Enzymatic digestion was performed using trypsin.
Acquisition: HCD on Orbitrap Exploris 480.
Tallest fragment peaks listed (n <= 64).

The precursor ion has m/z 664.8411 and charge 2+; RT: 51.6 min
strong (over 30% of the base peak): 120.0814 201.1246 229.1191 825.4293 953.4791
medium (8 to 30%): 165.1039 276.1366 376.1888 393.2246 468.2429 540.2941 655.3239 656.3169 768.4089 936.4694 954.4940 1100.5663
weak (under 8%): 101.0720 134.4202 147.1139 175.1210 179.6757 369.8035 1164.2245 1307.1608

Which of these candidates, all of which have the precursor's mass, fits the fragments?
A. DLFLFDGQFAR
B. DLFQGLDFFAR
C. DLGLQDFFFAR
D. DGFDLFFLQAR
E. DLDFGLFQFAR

B; DLFQGLDFFAR. Matched b and y ions stand at 6 for A, 10 for B, 5 for C, 1 for D and 4 for E.

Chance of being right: 99%
Fragment annotation:
175.1210 → y1
393.2246 → y3
540.2941 → y4
655.3239 → y5
768.4089 → y6
825.4293 → y7
953.4791 → y8
1100.5663 → y9
229.1191 → b2
376.1888 → b3
936.4694 → y8-NH3
468.2429 → y8-H2O^2
201.1246 → a2
656.3169 → parent-NH3^2
276.1366 → internal FQ
101.0720 → imm. Q
120.0814 → imm. F